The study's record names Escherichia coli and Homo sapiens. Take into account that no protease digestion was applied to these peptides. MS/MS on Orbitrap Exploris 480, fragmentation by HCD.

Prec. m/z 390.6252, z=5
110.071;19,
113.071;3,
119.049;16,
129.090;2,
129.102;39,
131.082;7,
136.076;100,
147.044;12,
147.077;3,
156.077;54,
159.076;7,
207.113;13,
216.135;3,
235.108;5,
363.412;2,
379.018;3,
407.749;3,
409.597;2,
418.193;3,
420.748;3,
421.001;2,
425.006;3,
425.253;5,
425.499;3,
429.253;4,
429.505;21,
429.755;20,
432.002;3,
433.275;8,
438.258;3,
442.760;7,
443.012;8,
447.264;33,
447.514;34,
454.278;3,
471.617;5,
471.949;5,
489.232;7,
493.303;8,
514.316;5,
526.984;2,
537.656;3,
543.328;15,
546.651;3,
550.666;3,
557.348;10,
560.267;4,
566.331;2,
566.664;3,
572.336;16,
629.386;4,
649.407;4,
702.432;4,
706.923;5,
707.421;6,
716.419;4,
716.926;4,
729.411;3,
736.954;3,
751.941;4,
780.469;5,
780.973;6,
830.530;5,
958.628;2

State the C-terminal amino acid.
Histidine, symbol H.

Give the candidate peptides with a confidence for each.
YASSKDAIKKKFQGIKH (99%)

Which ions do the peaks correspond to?
y1: 156.077
y4: 454.278
y6: 729.411
y7++: 429.253
y8++: 493.303
y9++: 557.348
y10+++: 409.597
y11++: 649.407
y11+++: 433.275
y12++: 706.923
y12+++: 471.617
y13+++: 514.316
y14+++: 543.328
y15+++: 572.336
b2: 235.108
a2: 207.113
int. AS-CO: 131.082
int. AS: 159.076
int. SK: 216.135
int. SSKD: 418.193
imm H: 110.071
imm Y: 136.076
y12+++ 13C: 471.949
y12++ 13C: 707.421

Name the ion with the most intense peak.
Ion imm Y is the peak at m/z 136.076: the immonium ion of tyrosine.